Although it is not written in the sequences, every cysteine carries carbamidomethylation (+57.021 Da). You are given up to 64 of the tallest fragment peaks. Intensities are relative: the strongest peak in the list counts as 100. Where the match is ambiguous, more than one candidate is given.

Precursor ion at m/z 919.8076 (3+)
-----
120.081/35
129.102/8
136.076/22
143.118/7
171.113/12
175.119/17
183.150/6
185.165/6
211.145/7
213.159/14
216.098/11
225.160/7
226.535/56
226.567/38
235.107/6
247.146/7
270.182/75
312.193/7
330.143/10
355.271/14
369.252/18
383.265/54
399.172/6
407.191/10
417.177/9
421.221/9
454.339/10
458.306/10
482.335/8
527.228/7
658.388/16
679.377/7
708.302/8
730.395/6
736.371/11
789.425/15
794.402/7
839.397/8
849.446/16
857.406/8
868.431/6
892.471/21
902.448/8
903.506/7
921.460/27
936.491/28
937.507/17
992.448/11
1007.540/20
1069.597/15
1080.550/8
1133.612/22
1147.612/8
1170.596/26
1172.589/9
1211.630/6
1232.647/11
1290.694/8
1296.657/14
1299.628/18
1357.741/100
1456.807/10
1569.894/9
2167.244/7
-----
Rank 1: ARYPEFGVPLTNLEYAFMAEILGR
ID confidence: 90%
Other contenders: none
Modified residues: none; Formula: C128H193N31O35S; Theoretical neutral mass: 2756.3996 Da; Intensity explained: 22%; Bond coverage: 8 of 23; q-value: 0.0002; Protein match: Acyl-CoA dehydrogenase NM domain-like protein (FOMPIDRAFT_1022729, S8FX83); Precursor neutral mass: 2756.401 Da; Stretches of unproven order: A1-L13, A19-E20, I21-G23
Annotation: 175.119 y1, 458.306 y4, 658.388 y6, 789.425 y7, 936.491 y8, 1007.540 y9, 1170.596 y10, 1299.628 y11, 794.402 b14^2, 902.448 b8-H2O, 312.193 int(PLT), 120.081 immonium F, 136.076 immonium Y

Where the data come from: The sample comes from Fomitopsis pinicola. Proteins were digested with trypsin. Acquisition was done on Orbitrap Exploris 480.